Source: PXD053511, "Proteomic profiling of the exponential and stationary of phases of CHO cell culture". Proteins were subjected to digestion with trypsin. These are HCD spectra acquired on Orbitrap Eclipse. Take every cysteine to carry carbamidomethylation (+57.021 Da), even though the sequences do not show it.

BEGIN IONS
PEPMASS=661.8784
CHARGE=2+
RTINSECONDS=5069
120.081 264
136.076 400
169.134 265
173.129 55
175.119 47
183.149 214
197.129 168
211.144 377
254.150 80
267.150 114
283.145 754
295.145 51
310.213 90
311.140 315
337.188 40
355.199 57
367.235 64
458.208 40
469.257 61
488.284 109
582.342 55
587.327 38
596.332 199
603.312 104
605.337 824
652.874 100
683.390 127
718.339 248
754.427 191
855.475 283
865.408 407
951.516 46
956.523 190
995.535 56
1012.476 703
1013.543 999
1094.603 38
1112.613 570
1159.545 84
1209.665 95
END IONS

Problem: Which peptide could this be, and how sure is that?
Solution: LPVGTTATLFFR
Confidence: firm

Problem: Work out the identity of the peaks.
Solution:
- 175.119: y1
- 469.257: y3
- 582.342: y4
- 683.390: y5
- 754.427: y6
- 855.475: y7
- 956.523: y8
- 1013.543: y9
- 1112.613: y10
- 1209.665: y11
- 605.337: y11²⁺
- 211.144: b2
- 310.213: b3
- 367.235: b4
- 995.535: y9-H2O
- 1094.603: y10-H2O
- 596.332: y11-H2O²⁺
- 183.149: a2
- 652.874: parent-H2O²⁺
- 169.134: PV-CO internal
- 197.129: PV internal
- 254.150: PVG internal
- 267.150: FF-CO internal
- 295.145: FF internal
- 355.199: PVGT internal
- 120.081: Imm-F

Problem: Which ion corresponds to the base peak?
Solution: At m/z 1013.543: y9, corresponding to the last 9 residues (GTTATLFFR), charge 1+.